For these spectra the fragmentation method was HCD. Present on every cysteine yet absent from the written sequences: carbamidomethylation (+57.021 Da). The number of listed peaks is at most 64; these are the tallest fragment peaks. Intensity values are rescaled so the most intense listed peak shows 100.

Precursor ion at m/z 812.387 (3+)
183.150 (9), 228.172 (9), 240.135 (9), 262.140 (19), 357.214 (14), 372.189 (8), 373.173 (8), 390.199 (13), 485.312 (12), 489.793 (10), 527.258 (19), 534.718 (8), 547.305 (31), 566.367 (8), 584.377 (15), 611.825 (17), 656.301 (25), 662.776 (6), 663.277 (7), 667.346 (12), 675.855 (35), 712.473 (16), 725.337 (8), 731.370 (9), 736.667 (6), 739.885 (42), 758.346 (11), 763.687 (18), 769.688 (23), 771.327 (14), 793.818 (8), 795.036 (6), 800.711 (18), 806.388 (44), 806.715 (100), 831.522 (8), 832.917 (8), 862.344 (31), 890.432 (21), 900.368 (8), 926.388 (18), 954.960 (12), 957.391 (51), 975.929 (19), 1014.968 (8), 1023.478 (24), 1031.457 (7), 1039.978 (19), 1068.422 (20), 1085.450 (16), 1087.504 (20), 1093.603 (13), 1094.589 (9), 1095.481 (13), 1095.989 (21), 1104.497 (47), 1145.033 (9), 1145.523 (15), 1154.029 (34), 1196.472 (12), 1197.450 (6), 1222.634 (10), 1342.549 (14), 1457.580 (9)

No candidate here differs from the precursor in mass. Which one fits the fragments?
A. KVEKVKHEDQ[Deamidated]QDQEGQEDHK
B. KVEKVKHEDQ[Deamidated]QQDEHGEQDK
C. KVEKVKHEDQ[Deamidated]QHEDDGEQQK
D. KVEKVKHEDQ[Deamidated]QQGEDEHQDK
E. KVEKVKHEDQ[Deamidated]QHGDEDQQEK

D - KVEKVKHEDQ[Deamidated]QQGEDEHQDK.

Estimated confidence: 98%
Fragment ions:
806.72 → precursor-NH3+++
957.39 → y8
1104.50 → y18++
806.39 → precursor-H2O+++
739.89 → b12++
675.86 → b11++
1154.03 → y19++
862.34 → y14++
547.31 → b9++
656.30 → y5
1023.48 → b17++
769.69 → y19+++
1095.99 → y18-NH3++
890.43 → b15++
1087.50 → b18++
1068.42 → y9-NH3
527.26 → y4
262.14 → y2
1039.98 → y17++
975.93 → y16++
926.39 → y15++
611.83 → b10++
1085.45 → y9
712.47 → b6
1145.52 → y19-NH3++
584.38 → b5
771.33 → y6
357.21 → b3
1342.55 → y11
1095.48 → y18-H2O++
390.20 → y3
1093.60 → b9
667.35 → b11-NH3++
485.31 → b4
1196.47 → y10-NH3
954.96 → b16++
1222.63 → b10
489.79 → b8++
1457.58 → y12
228.17 → b2
1145.03 → b19++
731.37 → b12-NH3++
1014.97 → b17-NH3++
793.82 → y13++
900.37 → y7
566.37 → b5-H2O
373.17 → y3-NH3
832.92 → b14++
831.52 → b7-H2O
372.19 → y3-H2O
534.72 → y9-NH3++
1031.46 → y17-NH3++
663.28 → y11-H2O++ 13C
662.78 → y11-H2O++
736.67 → y18+++